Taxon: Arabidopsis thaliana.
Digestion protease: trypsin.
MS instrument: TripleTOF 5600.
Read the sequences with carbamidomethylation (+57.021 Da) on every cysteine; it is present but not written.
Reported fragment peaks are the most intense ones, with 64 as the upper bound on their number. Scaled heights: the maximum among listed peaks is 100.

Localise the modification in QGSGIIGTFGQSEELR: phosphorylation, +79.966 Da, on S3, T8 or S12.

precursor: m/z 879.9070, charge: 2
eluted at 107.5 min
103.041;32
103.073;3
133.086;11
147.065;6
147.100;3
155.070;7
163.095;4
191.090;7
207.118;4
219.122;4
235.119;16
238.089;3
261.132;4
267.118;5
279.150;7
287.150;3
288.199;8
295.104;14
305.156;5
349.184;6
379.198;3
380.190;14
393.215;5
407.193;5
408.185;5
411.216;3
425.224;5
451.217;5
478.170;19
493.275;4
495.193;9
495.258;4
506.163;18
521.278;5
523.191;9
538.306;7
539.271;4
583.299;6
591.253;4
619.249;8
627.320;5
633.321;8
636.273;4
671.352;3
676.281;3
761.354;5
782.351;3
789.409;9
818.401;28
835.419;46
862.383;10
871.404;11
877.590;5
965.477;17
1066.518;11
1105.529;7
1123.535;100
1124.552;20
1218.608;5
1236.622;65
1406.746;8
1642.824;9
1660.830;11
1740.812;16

When tested against y9 at 1066.518, y10 at 1123.535 and y11 at 1236.622, the placement at S3 holds and the placement at T8 does not. S3 fits y7 at 818.401, y10 at 1123.535 and y11 at 1236.622; the alternative, S12, fails to. The modification resides on S3; written in full, QGS(ph)GIIGTFGQSEELR.

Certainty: confident, 99%
Matched peaks: 1123.535 is y10, 1236.622 is y11, 818.401 is y7, 506.163 is b5-17, 965.477 is y8, 1066.518 is y9, 871.404 is precursor-17^2, 523.191 is b5, 633.321 is y5, 619.249 is b6-17, 288.199 is y2, 1406.746 is y13, 538.306 is b6-98, 1105.529 is y10-18, 1218.608 is y11-18, 636.273 is b6